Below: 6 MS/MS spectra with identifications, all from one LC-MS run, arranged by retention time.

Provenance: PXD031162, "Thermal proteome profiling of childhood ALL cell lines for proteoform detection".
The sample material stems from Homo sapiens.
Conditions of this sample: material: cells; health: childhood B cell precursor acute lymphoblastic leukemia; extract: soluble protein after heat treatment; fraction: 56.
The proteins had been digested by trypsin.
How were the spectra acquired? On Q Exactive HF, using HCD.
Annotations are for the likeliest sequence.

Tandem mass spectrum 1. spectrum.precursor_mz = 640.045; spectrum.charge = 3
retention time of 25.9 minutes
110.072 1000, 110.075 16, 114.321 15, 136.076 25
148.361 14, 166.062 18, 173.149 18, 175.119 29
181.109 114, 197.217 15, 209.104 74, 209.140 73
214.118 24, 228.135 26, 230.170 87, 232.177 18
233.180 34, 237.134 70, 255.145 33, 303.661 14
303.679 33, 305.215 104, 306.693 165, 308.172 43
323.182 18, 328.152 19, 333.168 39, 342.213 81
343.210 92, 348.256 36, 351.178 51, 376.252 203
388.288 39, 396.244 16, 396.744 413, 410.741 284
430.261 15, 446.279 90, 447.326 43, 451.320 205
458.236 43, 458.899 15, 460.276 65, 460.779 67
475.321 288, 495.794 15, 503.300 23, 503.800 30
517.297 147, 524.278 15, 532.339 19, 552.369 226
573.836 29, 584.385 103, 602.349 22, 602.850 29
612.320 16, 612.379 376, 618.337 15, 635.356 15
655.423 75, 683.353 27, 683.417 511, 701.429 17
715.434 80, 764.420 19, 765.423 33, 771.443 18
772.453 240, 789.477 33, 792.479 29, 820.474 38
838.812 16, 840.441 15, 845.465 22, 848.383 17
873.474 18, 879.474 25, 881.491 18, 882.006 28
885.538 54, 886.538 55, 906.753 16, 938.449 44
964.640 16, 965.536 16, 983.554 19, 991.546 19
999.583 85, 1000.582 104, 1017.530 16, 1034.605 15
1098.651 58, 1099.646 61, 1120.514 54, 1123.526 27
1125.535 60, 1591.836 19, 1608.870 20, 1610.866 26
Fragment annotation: 451.320 -> y1 +K[+304.2071], 552.369 -> y2 +T, 715.434 -> y3 +Y, 772.453 -> y4 +G, 885.538 -> y5 +L, 999.583 -> y6 +N, 1098.651 -> y7 +V, 376.252 -> b1 +[+304.2071]-A, 475.321 -> b2 +V, 612.379 -> b3 +H, 306.693 -> b3^2+, 683.417 -> b4 +A, 342.213 -> b4^2+, 820.474 -> b5 +H, 410.741 -> b5^2+, 460.276 -> b6^2+ +V, 517.297 -> b7^2+ +N, 573.836 -> b8^2+ +L, 602.349 -> b9^2+ +G, 348.256 -> a1, 447.326 -> a2, 584.385 -> a3, 655.423 -> a4, 792.479 -> a5, 181.109 -> int HA-CO, 209.104 -> int HA, 209.140 -> int VH-CO, 214.118 -> int VN, 228.135 -> int NL, 237.134 -> int VH, 308.172 -> int VHA, 351.178 -> int HVN, 110.072 -> immonium H, 136.076 -> immonium Y, 305.215 -> intact tag, 460.779 -> b6^2+ 13C, 602.850 -> b9^2+ 13C, 886.538 -> y5 13C, 1000.582 -> y6 13C, 1099.646 -> y7 13C
What it could be: {"[+304.2071]-AVHAHVNLGYTK[+304.2071]": "99%"}
Share of listed intensity explained: 73%
Organism: Homo sapiens

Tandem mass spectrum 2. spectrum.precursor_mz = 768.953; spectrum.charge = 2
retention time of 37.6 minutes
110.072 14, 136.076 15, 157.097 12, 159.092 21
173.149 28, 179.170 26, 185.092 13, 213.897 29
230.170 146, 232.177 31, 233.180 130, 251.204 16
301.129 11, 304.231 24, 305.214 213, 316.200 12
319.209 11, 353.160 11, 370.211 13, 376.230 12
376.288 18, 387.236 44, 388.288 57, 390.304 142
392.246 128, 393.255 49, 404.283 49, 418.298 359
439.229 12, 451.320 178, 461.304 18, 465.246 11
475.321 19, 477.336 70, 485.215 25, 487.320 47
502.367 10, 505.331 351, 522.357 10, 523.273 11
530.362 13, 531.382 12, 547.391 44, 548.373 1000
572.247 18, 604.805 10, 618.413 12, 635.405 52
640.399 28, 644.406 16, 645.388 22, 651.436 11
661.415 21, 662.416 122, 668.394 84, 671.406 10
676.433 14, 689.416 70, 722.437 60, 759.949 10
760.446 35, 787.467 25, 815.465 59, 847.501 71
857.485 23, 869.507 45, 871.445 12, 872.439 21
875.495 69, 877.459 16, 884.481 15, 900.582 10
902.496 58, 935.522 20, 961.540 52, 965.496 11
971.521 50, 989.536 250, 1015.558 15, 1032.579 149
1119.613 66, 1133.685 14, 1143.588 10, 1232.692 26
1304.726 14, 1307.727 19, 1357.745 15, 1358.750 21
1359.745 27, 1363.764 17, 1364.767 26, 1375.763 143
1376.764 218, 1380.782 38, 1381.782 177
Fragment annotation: 451.320 -> y1 +K[+304.2071], 548.373 -> y2 +P, 635.405 -> y3 +S, 722.437 -> y4 +S, 869.507 -> y5 +F, 1032.579 -> y6 +Y, 392.246 -> b1 +[+304.2071]-S, 505.331 -> b2 +I, 668.394 -> b3 +Y, 815.465 -> b4 +F, 902.496 -> b5 +S, 989.536 -> b6 +S, 530.362 -> y2-H2O, 487.320 -> b2-H2O, 884.481 -> b5-H2O, 971.521 -> b6-H2O, 477.336 -> a2, 640.399 -> a3, 787.467 -> a4, 759.949 -> precursor-H2O^2+, 157.097 -> int SP-CO, 185.092 -> int SP, 136.076 -> immonium Y, 305.214 -> intact tag
What it could be: {"[+304.2071]-SIYFSSPK[+304.2071]": "98%"}
Share of listed intensity explained: 50%
Organism: Homo sapiens
Likely also present: [+304.2071]-LSPSWNPK[+304.2071]/2 at m/z 768.96, with 662.416 -> y3, 689.416 -> b4, 875.495 -> b5, 935.522 -> y5, 1119.613 -> y7

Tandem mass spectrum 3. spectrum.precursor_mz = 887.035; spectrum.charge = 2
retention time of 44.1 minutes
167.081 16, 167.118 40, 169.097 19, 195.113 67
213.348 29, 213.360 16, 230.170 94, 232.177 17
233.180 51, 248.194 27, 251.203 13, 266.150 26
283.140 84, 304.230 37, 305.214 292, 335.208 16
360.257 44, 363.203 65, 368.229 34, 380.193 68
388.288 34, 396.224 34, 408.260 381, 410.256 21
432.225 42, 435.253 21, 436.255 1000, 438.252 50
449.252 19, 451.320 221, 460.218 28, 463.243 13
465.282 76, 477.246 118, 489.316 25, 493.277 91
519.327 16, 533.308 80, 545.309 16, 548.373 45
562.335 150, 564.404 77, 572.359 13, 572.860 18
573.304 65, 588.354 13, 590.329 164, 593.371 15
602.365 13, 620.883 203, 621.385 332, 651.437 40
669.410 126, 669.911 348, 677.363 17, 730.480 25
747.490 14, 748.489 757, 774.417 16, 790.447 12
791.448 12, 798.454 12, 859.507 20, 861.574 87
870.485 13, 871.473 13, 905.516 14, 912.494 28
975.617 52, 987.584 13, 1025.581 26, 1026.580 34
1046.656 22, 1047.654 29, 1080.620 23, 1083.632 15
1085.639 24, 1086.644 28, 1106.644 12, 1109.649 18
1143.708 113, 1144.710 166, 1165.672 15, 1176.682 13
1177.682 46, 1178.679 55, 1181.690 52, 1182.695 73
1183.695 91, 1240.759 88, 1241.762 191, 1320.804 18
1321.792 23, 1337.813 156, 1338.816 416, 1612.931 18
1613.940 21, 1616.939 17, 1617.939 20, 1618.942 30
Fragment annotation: 451.320 -> y1 +K[+304.2071], 564.404 -> y2 +L, 651.437 -> y3 +S, 748.489 -> y4 +P, 861.574 -> y5 +L, 975.617 -> y6 +N, 1046.656 -> y7 +A, 1143.708 -> y8 +P, 572.359 -> y8^2+, 1240.759 -> y9 +P, 620.883 -> y9^2+, 1337.813 -> y10 +P, 669.410 -> y10^2+, 436.255 -> b1 +[+304.2071]-M, 533.308 -> b2 +P, 798.454 -> b5 +PPA, 912.494 -> b6 +N, 1025.581 -> b7 +L, 730.480 -> y4-H2O, 408.260 -> a1, 602.365 -> a3, 167.118 -> int PP-CO, 169.097 -> int PA, 195.113 -> int PP, 266.150 -> int PPA, 283.140 -> int PAN, 363.203 -> int PPPA, 380.193 -> int PPAN, 396.224 -> int PANL, 477.246 -> int PPPAN, 493.277 -> int PPANL, 590.329 -> int PPPANL, 305.214 -> intact tag
What it could be: {"[+304.2071]-MPPPANLPSLK[+304.2071]": "99%"}
Share of listed intensity explained: 58%

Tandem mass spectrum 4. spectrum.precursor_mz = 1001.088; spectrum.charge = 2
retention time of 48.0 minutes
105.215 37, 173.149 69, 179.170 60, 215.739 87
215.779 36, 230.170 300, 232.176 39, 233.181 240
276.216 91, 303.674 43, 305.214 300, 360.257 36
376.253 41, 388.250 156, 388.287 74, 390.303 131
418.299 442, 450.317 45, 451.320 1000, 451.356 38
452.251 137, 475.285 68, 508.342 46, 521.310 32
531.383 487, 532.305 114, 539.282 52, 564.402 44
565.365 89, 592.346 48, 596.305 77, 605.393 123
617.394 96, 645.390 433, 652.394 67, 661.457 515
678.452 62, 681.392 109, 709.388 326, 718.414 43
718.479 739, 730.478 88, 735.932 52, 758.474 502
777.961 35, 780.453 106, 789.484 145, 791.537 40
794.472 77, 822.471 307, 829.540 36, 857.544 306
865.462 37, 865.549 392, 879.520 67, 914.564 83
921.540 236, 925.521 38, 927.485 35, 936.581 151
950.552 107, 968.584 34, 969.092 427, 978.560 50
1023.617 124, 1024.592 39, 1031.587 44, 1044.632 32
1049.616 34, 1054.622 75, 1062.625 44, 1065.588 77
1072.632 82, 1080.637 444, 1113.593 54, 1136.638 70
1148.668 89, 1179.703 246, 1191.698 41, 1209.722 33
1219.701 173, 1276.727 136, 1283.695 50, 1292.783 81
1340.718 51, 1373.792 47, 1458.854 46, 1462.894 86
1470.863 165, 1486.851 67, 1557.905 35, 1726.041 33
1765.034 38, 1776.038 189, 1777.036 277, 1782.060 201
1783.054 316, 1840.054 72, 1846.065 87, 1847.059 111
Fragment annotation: 451.320 -> y1 +K[+304.2071], 564.402 -> y2 +I, 661.457 -> y3 +P, 718.479 -> y4 +G, 865.549 -> y5 +F, 936.581 -> y6 +A, 1023.617 -> y7 +S, 1080.637 -> y8 +G, 1179.703 -> y9 +V, 1292.783 -> y10 +I, 1462.894 -> y12 +GL, 452.251 -> b1 +[+304.2071]-M[+15.9949], 539.282 -> b2 +S, 596.305 -> b3 +G, 709.388 -> b4 +L, 822.471 -> b5 +I, 921.540 -> b6 +V, 978.560 -> b7 +G, 1065.588 -> b8 +S, 1136.638 -> b9 +A, 1283.695 -> b10 +F, 1340.718 -> b11 +G, 1062.625 -> y8-H2O, 532.305 -> y8-NH3^2+, 475.285 -> b2-CH4SO, 645.390 -> b4-CH4SO, 758.474 -> b5-CH4SO, 857.544 -> b6-CH4SO, 914.564 -> b7-CH4SO, 1072.632 -> b9-CH4SO, 1219.701 -> b10-CH4SO, 1276.727 -> b11-CH4SO, 1486.851 -> b13-CH4SO, 681.392 -> a4, 794.472 -> a5, 969.092 -> precursor-CH4SO^2+, 305.214 -> intact tag
What it could be: {"[+304.2071]-M[+15.9949]SGLIVGSAFGPIK[+304.2071]": "99%"}
Share of listed intensity explained: 58%
Organism: Homo sapiens
Likely also present: [+304.2071]-LLPPGAVVAVGASGGK[+304.2071]/2 at m/z 1001.12, with 508.342 -> y2, 531.383 -> b2, 565.365 -> y3, 652.394 -> y4, 780.453 -> y6, 879.520 -> y7, 950.552 -> y8, 1470.863 -> y14

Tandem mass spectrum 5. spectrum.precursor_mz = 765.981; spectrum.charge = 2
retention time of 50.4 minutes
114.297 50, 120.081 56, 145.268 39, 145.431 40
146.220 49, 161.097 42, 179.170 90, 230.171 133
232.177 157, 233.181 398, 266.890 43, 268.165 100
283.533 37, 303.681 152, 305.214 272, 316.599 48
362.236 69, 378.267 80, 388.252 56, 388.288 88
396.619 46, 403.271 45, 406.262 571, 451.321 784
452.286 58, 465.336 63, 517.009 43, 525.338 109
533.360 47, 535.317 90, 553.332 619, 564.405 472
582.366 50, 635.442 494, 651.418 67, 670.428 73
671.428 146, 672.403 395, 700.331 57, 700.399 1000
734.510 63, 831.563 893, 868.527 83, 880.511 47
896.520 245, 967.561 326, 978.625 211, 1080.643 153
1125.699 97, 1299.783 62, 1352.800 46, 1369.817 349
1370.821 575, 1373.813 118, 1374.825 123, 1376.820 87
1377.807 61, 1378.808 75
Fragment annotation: 451.321 -> y1 +K[+304.2071], 564.405 -> y2 +L, 635.442 -> y3 +A, 734.510 -> y4 +V, 831.563 -> y5 +P, 978.625 -> y6 +F, 1125.699 -> y7 +F, 406.262 -> b1 +[+304.2071]-T, 553.332 -> b2 +F, 700.399 -> b3 +F, 896.520 -> b5 +PV, 967.561 -> b6 +A, 1080.643 -> b7 +L, 535.317 -> b2-H2O, 378.267 -> a1, 525.338 -> a2, 672.403 -> a3, 868.527 -> a5, 268.165 -> int PVA, 120.081 -> immonium F, 305.214 -> intact tag
What it could be: {"[+304.2071]-TFFPVALK[+304.2071]": "99%"}
Share of listed intensity explained: 66%
Organism: Homo sapiens

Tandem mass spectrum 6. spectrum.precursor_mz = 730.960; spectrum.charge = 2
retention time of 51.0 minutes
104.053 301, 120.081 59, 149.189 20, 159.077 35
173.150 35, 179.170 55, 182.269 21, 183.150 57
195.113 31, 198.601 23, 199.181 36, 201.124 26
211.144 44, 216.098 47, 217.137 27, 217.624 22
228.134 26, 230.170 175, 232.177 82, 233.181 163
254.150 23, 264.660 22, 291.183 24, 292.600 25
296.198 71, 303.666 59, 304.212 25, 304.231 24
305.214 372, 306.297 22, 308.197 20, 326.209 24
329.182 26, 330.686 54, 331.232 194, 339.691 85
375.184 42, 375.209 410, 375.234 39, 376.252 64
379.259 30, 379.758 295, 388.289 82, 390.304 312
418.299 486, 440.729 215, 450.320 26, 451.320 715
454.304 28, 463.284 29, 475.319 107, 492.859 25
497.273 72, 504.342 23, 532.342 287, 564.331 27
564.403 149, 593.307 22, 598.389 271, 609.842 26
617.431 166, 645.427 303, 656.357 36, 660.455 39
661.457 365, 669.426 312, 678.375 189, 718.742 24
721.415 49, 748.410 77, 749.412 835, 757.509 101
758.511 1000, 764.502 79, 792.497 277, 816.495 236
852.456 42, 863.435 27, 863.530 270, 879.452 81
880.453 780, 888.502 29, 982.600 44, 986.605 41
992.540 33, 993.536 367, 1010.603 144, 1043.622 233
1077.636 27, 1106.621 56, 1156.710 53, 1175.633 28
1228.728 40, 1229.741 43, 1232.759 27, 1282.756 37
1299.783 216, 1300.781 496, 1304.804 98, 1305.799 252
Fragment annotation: 451.320 -> y1 +K[+304.2071], 598.389 -> y2 +F, 669.426 -> y3 +A, 816.495 -> y4 +F, 986.605 -> y6 +GI, 1043.622 -> y7 +G, 418.299 -> b1 +[+304.2071]-I, 475.319 -> b2 +G, 532.342 -> b3 +G, 645.427 -> b4 +I, 792.497 -> b5 +F, 863.530 -> b6 +A, 1010.603 -> b7 +F, 390.304 -> a1, 504.342 -> a3, 617.431 -> a4, 764.502 -> a5, 982.600 -> a7, 228.134 -> int GGI, 120.081 -> immonium F, 305.214 -> intact tag
What it could be: {"[+304.2071]-IGGIFAFK[+304.2071]": "99%"}
Share of listed intensity explained: 35%
Organism: Homo sapiens